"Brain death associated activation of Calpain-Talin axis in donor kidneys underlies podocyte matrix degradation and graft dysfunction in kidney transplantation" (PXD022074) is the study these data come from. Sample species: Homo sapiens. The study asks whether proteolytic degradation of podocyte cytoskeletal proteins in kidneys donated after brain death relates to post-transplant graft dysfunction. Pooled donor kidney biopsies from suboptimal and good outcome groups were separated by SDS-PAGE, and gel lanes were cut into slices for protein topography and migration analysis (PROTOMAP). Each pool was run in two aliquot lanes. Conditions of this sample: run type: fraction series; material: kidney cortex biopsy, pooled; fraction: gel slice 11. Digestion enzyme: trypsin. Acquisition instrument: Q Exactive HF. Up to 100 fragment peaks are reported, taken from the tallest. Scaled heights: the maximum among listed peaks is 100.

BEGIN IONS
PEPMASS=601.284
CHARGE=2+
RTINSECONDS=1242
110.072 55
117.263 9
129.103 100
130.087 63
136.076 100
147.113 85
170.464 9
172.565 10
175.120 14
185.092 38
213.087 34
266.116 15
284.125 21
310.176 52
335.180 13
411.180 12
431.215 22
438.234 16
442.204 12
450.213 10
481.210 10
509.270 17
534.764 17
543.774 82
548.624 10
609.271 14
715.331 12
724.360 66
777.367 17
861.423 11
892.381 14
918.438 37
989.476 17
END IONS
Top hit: DPAGHSQAGAYK
Reliability: very high
Share of listed intensity explained: 87% | Bonds covered: 10 of 11 | Observed mass: 1200.553 Da
Assigned peaks: 110.072 -> imm. H; 129.103 -> y1-H2O; 130.087 -> y1-NH3; 136.076 -> imm. Y; 147.113 -> y1; 185.092 -> a2; 213.087 -> b2; 266.116 -> b3-H2O; 284.125 -> b3; 310.176 -> y2; 411.180 -> b9^2; 431.215 -> y8^2; 438.234 -> y4; 450.213 -> internal PAGHS; 509.270 -> y5; 534.764 -> y11-H2O^2; 543.774 -> y11^2; 724.360 -> y7; 861.423 -> y8; 892.381 -> b10; 918.438 -> y9; 989.476 -> y10